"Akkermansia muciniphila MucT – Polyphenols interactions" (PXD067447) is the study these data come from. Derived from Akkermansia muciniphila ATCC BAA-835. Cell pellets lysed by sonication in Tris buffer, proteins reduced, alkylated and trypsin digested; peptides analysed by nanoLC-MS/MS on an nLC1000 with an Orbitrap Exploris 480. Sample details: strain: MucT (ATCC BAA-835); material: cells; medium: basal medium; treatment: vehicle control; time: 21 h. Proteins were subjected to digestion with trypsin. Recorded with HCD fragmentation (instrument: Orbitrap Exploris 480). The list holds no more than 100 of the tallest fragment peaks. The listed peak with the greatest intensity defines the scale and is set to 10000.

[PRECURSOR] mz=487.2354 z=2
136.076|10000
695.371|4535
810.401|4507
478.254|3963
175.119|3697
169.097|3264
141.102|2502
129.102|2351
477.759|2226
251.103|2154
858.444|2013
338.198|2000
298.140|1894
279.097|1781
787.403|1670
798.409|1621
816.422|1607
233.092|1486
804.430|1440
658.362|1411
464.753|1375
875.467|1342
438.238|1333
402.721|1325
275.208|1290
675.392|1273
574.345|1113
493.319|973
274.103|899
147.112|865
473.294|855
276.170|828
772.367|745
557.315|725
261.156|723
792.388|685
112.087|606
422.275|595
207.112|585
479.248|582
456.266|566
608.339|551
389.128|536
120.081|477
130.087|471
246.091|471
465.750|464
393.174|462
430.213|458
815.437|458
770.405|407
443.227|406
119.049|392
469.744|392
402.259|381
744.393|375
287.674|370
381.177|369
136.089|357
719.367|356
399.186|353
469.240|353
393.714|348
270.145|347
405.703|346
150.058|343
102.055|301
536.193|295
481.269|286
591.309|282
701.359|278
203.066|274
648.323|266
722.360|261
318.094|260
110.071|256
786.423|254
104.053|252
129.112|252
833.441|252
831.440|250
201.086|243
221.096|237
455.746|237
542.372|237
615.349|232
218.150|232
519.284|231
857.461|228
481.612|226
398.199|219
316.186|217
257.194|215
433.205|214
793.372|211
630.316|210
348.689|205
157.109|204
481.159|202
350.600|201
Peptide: YDSDAFKK - very high, 99%
Modified residues: none | Formula: C44H64N10O15 | Monoisotopic mass: 972.4553 Da | Backbone bonds with an ion: 7 of 7 | Species: Akkermansia muciniphila | Observed mass: 972.456 Da
Fragment ions:
Y immonium	136.076
y6+	695.371
y7+	810.401
y1-H2O+	129.102
a2+	251.103
b2+	279.097
y2+	275.208
y4+	493.319
int(SDA)	274.103
y1+	147.112
y7-H2O+	792.388
y3+	422.275
y5+	608.339
int(DSDA)	389.128
F immonium	120.081
y1-NH3+	130.087
y7++	405.703
y5-NH3+	591.309
int(DSD)	318.094
y7-NH3+	793.372
b4+	481.159